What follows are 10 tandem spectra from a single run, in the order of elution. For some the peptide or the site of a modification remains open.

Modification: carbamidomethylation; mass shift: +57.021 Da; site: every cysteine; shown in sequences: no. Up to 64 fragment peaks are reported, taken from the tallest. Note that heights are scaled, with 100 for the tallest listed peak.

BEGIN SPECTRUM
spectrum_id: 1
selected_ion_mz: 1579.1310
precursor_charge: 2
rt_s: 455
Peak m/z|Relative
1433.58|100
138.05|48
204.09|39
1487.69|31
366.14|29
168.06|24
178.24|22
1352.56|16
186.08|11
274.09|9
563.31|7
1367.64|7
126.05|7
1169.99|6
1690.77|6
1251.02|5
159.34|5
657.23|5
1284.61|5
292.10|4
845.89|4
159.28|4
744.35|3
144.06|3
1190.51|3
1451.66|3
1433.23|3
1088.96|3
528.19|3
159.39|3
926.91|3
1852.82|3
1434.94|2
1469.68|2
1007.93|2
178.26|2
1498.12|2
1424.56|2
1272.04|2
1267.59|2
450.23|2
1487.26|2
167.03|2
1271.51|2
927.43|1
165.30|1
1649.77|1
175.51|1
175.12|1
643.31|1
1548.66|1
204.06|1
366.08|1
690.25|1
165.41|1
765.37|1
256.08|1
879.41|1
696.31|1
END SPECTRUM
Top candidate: YKN[Glycan:HexNAc3Hex6NeuAc1]NSDISSTR (0.90)
Elemental formula: C123H201N21O74
Monoisotopic mass: 3156.2611 Da
Error: -4.3 ppm
Neutral mass: 3156.247 Da
Explained peaks:
* 175.12 = y1
* 450.23 = y4
* 563.31 = y5
* 765.37 = y7
* 879.41 = y8
* 138.05 = HexNAc fragment
* 144.06 = HexNAc fragment
* 168.06 = HexNAc-2H2O
* 186.08 = HexNAc-H2O
* 204.09 = HexNAc
* 274.09 = NeuAc-H2O
* 292.10 = NeuAc
* 366.14 = HexHexNAc
* 528.19 = Hex2HexNAc
* 657.23 = HexHexNAcNeuAc
* 744.35 = Y1²⁺
* 845.89 = Y2²⁺
* 926.91 = Y3²⁺
* 1007.93 = Y4²⁺
* 1088.96 = Y5²⁺
* 1284.61 = Y0
* 1487.69 = Y1
* 1690.77 = Y2
* 1852.82 = Y3

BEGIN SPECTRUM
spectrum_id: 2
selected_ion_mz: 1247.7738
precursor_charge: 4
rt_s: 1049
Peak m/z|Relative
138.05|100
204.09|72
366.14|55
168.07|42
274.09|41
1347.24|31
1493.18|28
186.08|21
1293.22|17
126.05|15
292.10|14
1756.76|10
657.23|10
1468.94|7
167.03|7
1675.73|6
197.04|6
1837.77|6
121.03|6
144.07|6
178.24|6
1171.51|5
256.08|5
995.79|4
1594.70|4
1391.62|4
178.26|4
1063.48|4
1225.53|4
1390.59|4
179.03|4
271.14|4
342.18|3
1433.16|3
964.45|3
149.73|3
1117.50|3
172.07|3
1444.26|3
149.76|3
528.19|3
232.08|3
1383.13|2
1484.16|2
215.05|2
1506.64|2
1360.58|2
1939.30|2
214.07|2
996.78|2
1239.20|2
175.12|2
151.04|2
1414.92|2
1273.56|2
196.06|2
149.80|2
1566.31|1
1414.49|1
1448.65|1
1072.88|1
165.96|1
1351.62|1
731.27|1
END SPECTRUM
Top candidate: GNVAVTVSGHTCQHWSAQTPHTHN[Glycan:HexNAc4Hex5NeuAc2]R at M+1 (0.90)
Elemental formula: C200H312N48O98S
Monoisotopic mass: 4986.0627 Da
Neutral mass: 4987.066 Da (M+1 peak)
Explained peaks:
* 175.12 = y1
* 172.07 = b2
* 271.14 = b3
* 342.18 = b4
* 138.05 = HexNAc fragment
* 144.07 = HexNAc fragment
* 168.07 = HexNAc-2H2O
* 186.08 = HexNAc-H2O
* 204.09 = HexNAc
* 274.09 = NeuAc-H2O
* 292.10 = NeuAc
* 366.14 = HexHexNAc
* 528.19 = Hex2HexNAc
* 657.23 = HexHexNAcNeuAc
* 995.79 = Y1³⁺
* 1063.48 = Y2³⁺
* 1117.50 = Y3³⁺
* 1225.53 = Y5³⁺
* 1493.18 = Y1²⁺

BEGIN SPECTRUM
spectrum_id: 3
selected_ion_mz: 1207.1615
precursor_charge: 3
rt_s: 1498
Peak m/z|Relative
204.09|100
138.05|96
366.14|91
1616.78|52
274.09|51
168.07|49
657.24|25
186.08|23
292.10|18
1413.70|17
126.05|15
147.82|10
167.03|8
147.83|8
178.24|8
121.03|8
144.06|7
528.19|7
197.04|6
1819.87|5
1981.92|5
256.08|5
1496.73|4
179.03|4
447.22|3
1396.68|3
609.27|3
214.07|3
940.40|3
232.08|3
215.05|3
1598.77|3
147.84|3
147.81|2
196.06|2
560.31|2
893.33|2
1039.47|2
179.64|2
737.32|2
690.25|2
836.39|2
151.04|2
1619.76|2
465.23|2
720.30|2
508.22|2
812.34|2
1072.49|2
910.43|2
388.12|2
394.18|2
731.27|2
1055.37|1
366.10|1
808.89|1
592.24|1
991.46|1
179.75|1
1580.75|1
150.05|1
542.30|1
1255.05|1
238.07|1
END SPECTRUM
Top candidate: ITYSIVQTN[Glycan:HexNAc4Hex5NeuAc2]CSK at M+1 (0.90)
Elemental formula: C144H236N22O82S
Monoisotopic mass: 3617.4694 Da
Neutral mass: 3618.463 Da (M+1 peak)
Explained peaks:
* 394.18 = y3
* 508.22 = y4
* 609.27 = y5
* 737.32 = y6
* 836.39 = y7
* 465.23 = b4
* 592.24 = y5-NH3
* 720.30 = y6-NH3
* 447.22 = b4-H2O
* 560.31 = b5-H2O
* 138.05 = HexNAc fragment
* 144.06 = HexNAc fragment
* 168.07 = HexNAc-2H2O
* 186.08 = HexNAc-H2O
* 204.09 = HexNAc
* 274.09 = NeuAc-H2O
* 292.10 = NeuAc
* 366.14 = HexHexNAc
* 528.19 = Hex2HexNAc
* 657.24 = HexHexNAcNeuAc
* 910.43 = Y2²⁺
* 991.46 = Y3²⁺
* 1072.49 = Y4²⁺
* 1413.70 = Y0
* 1616.78 = Y1
* 1819.87 = Y2
* 1981.92 = Y3

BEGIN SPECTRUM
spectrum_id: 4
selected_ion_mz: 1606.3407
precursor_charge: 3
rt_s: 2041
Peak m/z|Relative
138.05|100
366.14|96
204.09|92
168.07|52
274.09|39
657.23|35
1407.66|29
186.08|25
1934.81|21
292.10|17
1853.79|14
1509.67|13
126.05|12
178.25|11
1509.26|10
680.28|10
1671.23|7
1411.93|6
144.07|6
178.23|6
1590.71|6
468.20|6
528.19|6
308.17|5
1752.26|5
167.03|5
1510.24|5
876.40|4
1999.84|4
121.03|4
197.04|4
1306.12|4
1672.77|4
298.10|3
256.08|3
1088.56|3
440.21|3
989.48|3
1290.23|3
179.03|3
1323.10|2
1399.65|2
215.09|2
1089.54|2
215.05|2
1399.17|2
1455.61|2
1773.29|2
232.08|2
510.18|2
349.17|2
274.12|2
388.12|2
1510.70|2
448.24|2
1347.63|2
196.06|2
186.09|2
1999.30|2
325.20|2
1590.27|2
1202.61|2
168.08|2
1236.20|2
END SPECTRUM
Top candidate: LGHCPDPVLVNGEFSSSGPVN[Glycan:HexNAc4Hex5NeuAc2]VSDK at M+1 (0.90)
Elemental formula: C196H311N37O100S
Monoisotopic mass: 4815.0109 Da
Neutral mass: 4816.000 Da (M+1 peak)
Explained peaks:
* 349.17 = y3
* 448.24 = y4
* 308.17 = b3
* 468.20 = b4
* 680.28 = b6
* 876.40 = b8
* 989.48 = b9
* 1088.56 = b10
* 274.12 = b5-H2O²⁺
* 440.21 = a4
* 138.05 = HexNAc fragment
* 144.07 = HexNAc fragment
* 168.07 = HexNAc-2H2O
* 186.08 = HexNAc-H2O
* 204.09 = HexNAc
* 274.09 = NeuAc-H2O
* 292.10 = NeuAc
* 366.14 = HexHexNAc
* 528.19 = Hex2HexNAc
* 657.23 = HexHexNAcNeuAc
* 1306.12 = Y0²⁺
* 1407.66 = Y1²⁺
* 1671.23 = Y4²⁺
* 1752.26 = Y5²⁺
* 298.10 = internal-HC
* 510.18 = internal-HCPD

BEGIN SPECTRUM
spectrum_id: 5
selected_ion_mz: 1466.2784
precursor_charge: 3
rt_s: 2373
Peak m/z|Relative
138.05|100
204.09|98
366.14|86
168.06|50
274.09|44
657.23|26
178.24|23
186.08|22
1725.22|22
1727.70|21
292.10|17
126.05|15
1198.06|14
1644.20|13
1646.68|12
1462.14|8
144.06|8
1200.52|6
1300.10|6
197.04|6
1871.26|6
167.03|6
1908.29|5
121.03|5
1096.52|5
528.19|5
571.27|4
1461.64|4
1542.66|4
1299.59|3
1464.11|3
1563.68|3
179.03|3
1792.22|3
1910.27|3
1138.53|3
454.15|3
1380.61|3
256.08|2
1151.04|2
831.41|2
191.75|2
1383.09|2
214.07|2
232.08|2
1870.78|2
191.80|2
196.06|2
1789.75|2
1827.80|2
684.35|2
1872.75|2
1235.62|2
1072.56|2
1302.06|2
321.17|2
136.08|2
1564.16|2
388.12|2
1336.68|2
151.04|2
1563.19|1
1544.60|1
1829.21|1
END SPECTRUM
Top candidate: FSYSKN[Glycan:HexNAc4Hex5NeuAc2]ETYQLFLSYSSK (0.90)
Elemental formula: C186H282N28O93
Monoisotopic mass: 4395.8198 Da
Error: -1.5 ppm
Neutral mass: 4395.813 Da
Explained peaks:
* 321.17 = y3
* 571.27 = y5
* 684.35 = y6
* 831.41 = y7
* 1072.56 = y9
* 1235.62 = y10
* 1336.68 = y11
* 138.05 = HexNAc fragment
* 144.06 = HexNAc fragment
* 168.06 = HexNAc-2H2O
* 186.08 = HexNAc-H2O
* 204.09 = HexNAc
* 274.09 = NeuAc-H2O
* 292.10 = NeuAc
* 366.14 = HexHexNAc
* 528.19 = Hex2HexNAc
* 657.23 = HexHexNAcNeuAc
* 1096.52 = Y0²⁺
* 1198.06 = Y1²⁺
* 1299.59 = Y2²⁺
* 1380.61 = Y3²⁺
* 1461.64 = Y4²⁺
* 136.08 = immonium Y
* 1300.10 = Y2²⁺ 13C
* 1462.14 = Y4²⁺ 13C

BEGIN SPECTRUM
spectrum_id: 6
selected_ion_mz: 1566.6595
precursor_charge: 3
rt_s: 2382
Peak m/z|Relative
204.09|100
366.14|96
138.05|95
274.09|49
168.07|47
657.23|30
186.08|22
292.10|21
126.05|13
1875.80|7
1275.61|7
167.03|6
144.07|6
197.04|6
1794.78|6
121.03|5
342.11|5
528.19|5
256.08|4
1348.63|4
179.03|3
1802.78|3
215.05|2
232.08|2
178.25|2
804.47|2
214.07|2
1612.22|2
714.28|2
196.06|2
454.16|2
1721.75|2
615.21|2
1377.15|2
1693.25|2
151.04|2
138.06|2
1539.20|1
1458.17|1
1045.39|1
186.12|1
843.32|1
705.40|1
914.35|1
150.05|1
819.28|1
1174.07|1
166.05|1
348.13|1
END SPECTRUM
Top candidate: LAGKPTHVN[Glycan:HexNAc4Hex5Fuc1NeuAc2]VSVVMAEVDGTCY (0.90)
Elemental formula: C191H309N33O98S2
Monoisotopic mass: 4696.9652 Da
Error: -1.8 ppm
Neutral mass: 4696.957 Da
Explained peaks:
* 342.11 = y2
* 615.21 = y5
* 714.28 = y6
* 843.32 = y7
* 914.35 = y8
* 1045.39 = y9
* 705.40 = b7
* 804.47 = b8
* 138.05 = HexNAc fragment
* 144.07 = HexNAc fragment
* 168.07 = HexNAc-2H2O
* 186.08 = HexNAc-H2O
* 204.09 = HexNAc
* 274.09 = NeuAc-H2O
* 292.10 = NeuAc
* 366.14 = HexHexNAc
* 528.19 = Hex2HexNAc
* 657.23 = HexHexNAcNeuAc
* 1174.07 = Y0²⁺
* 1275.61 = Y1²⁺
* 1348.63 = Y1+Fuc²⁺
* 1377.15 = Y2²⁺
* 1458.17 = Y3²⁺
* 1539.20 = Y4²⁺
* 186.12 = internal-GK

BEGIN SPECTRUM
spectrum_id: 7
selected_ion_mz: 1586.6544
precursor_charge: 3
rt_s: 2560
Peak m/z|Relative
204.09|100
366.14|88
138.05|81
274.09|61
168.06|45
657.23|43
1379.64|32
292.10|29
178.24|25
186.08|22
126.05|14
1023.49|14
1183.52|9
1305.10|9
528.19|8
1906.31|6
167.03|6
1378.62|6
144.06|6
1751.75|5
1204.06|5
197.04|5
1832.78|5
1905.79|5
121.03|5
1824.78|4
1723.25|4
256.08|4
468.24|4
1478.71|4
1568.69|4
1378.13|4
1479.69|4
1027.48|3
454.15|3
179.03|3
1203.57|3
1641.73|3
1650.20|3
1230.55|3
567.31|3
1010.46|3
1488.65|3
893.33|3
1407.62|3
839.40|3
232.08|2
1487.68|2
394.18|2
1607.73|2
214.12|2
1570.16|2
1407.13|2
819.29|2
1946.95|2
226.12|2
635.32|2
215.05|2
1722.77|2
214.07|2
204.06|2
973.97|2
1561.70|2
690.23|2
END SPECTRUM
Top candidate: N[Glycan:HexNAc4Hex5Fuc1NeuAc2]VSCPQLEVPVCPSGFQLSCK at M+1 (0.90)
Elemental formula: C192H310N34O98S3
Monoisotopic mass: 4755.9481 Da
Neutral mass: 4756.941 Da (M+1 peak)
Explained peaks:
* 394.18 = y3
* 635.32 = y5
* 839.40 = y7
* 1023.49 = y9
* 1183.52 = y10
* 1379.64 = y12
* 1478.71 = y13
* 214.12 = b2
* 1027.48 = b9
* 1010.46 = b9-NH3
* 138.05 = HexNAc fragment
* 144.06 = HexNAc fragment
* 168.06 = HexNAc-2H2O
* 186.08 = HexNAc-H2O
* 204.09 = HexNAc
* 274.09 = NeuAc-H2O
* 292.10 = NeuAc
* 366.14 = HexHexNAc
* 528.19 = Hex2HexNAc
* 657.23 = HexHexNAcNeuAc
* 1203.57 = Y0²⁺
* 1305.10 = Y1²⁺
* 1378.13 = Y1+Fuc²⁺
* 1487.68 = Y3²⁺
* 1568.69 = Y4²⁺
* 226.12 = internal-PQ
* 468.24 = internal-PQLE
* 567.31 = internal-PQLEV

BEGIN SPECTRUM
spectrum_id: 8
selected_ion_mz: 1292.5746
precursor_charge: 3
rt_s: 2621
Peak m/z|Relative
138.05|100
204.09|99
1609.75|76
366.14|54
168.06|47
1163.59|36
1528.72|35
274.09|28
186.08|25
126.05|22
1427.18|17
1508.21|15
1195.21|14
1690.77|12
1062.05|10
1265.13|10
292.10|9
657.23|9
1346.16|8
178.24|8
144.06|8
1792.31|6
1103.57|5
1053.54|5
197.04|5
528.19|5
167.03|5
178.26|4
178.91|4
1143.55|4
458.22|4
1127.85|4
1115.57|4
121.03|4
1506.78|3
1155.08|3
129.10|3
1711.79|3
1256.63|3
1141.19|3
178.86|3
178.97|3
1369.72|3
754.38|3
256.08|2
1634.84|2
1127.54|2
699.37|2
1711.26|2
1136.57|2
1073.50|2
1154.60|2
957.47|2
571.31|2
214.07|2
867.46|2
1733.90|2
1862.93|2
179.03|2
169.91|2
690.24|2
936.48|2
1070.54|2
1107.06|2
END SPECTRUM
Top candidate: VDKDLQSLEDILHQVEN[Glycan:HexNAc4Hex4NeuAc1]K at M+1 (0.90)
Elemental formula: C158H260N30O81
Monoisotopic mass: 3873.7148 Da
Neutral mass: 3874.702 Da (M+1 peak)
Explained peaks:
* 754.38 = y6
* 867.46 = y7
* 458.22 = b4
* 571.31 = b5
* 699.37 = b6
* 1143.55 = b10
* 1256.63 = b11
* 1369.72 = b12
* 1506.78 = b13
* 1634.84 = b14
* 1733.90 = b15
* 1862.93 = b16
* 129.10 = y1-H2O
* 138.05 = HexNAc fragment
* 144.06 = HexNAc fragment
* 168.06 = HexNAc-2H2O
* 186.08 = HexNAc-H2O
* 204.09 = HexNAc
* 274.09 = NeuAc-H2O
* 292.10 = NeuAc
* 366.14 = HexHexNAc
* 528.19 = Hex2HexNAc
* 657.23 = HexHexNAcNeuAc
* 1062.05 = Y0²⁺
* 1163.59 = Y1²⁺
* 1265.13 = Y2²⁺
* 1346.16 = Y3²⁺
* 1427.18 = Y4²⁺
* 1508.21 = Y5²⁺

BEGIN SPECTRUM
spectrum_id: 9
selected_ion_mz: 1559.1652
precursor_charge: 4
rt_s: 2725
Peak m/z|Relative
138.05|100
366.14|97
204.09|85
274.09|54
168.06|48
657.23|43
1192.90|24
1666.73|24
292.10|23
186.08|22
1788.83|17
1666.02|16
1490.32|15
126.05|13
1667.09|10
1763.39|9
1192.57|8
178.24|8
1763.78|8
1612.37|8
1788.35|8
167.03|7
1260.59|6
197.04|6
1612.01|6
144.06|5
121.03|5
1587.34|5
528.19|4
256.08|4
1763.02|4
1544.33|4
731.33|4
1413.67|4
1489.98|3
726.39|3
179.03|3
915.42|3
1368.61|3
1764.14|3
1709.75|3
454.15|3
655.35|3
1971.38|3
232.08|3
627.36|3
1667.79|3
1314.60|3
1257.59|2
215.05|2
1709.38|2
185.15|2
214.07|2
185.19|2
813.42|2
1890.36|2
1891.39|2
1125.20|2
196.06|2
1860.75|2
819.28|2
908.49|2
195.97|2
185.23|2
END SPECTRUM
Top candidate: no peptide assigned
Neutral mass: 6232.632 Da

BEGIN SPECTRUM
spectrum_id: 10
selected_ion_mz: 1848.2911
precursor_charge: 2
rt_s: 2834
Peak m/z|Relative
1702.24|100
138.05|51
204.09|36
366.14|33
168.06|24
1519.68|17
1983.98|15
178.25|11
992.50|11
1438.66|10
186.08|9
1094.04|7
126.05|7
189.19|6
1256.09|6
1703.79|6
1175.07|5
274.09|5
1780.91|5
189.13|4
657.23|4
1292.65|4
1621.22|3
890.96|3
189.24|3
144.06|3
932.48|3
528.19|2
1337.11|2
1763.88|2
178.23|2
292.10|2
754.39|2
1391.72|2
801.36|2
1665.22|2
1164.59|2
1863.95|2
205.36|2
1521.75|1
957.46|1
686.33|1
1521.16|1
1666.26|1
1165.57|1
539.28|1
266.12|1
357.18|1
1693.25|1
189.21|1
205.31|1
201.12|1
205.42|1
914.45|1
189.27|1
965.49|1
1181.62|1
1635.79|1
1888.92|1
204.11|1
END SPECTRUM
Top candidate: DLQSLEDILHQVEN[Glycan:HexNAc4Hex5NeuAc1]K at M+1 (0.90)
Elemental formula: C149H244N26O81
Monoisotopic mass: 3693.5773 Da
Neutral mass: 3694.568 Da (M+1 peak)
Explained peaks:
* 754.39 = y6
* 357.18 = b3
* 686.33 = b6
* 801.36 = b7
* 914.45 = b8
* 1164.59 = b10
* 1292.65 = b11
* 1391.72 = b12
* 539.28 = b5-H2O
* 201.12 = a2
* 138.05 = HexNAc fragment
* 144.06 = HexNAc fragment
* 168.06 = HexNAc-2H2O
* 186.08 = HexNAc-H2O
* 204.09 = HexNAc
* 274.09 = NeuAc-H2O
* 292.10 = NeuAc
* 366.14 = HexHexNAc
* 528.19 = Hex2HexNAc
* 657.23 = HexHexNAcNeuAc
* 890.96 = Y0²⁺
* 992.50 = Y1²⁺
* 1094.04 = Y2²⁺
* 1175.07 = Y3²⁺
* 1256.09 = Y4²⁺
* 1337.11 = Y5²⁺
* 1780.91 = Y0
* 1983.98 = Y1
* 266.12 = internal-HQ

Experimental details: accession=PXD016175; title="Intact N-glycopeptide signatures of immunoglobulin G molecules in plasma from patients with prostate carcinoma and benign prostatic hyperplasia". The sample: organism: Homo sapiens; material: blood plasma, purified IgG; clinical group: prostate carcinoma; extract: HILIC N-glycopeptide enrichment. Protease: trypsin. For these measurements the instrument was Orbitrap Fusion Lumos and fragmentation was done by HCD.